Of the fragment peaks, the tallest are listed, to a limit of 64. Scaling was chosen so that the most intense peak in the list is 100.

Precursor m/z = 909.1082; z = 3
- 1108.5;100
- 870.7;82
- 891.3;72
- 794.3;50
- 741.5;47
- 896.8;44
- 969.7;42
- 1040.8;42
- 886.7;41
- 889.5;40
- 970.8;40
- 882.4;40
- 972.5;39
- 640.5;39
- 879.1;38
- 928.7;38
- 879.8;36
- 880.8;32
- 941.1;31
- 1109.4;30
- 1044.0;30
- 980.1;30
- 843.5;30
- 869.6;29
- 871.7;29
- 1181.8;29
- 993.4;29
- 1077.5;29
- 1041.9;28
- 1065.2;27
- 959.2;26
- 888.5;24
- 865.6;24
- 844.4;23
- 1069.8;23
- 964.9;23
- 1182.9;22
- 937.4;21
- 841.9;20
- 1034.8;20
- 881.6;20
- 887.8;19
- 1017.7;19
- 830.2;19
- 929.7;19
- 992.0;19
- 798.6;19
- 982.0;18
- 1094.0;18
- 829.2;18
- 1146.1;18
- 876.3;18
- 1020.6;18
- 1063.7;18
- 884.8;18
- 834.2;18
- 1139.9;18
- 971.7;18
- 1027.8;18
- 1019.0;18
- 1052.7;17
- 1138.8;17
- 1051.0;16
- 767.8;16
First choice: EGQGLIAEAAELM[+15.9949]QEVAVETFGAM[+15.9949]AK
Reliability: high, 90%
Alternatives: none found
Modifications: oxidation on M13 and oxidation on M24; Calculated mass: 2724.2986 Da; Precursor error: +1.5 ppm; Share of listed intensity explained: 38%; Cleavages seen: 9 of 25; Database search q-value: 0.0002; Order taken from the database: E1-E8, A10-E11, L12-E15, F21-K26
Peaks accounted for:
y6: 640.5
y7: 741.5
y8: 870.7
y9: 969.7
y10: 1040.8
y11: 1139.9
y15(2+): 829.2
y18(2+): 964.9
b8: 798.6
b9: 869.6
b11: 1069.8
b15(2+): 794.3
b17(2+): 879.1
b18(2+): 928.7
b19(2+): 993.4
b11-NH3: 1052.7
b21-H2O(2+): 1108.5
y8+i: 871.7
y10+i: 1041.9

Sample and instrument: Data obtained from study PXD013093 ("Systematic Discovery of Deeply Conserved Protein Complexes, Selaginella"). Taxon: Selaginella moellendorffii. Recorded for this sample: run type: fraction series; material: green tissue; extract: native protein extract, size exclusion chromatography; fraction: SEC fraction 04. The sample was digested using trypsin. The mass spectrometer used for acquisition was Orbitrap Fusion Lumos. MS2 resolution: low (0.5 m/z tolerance).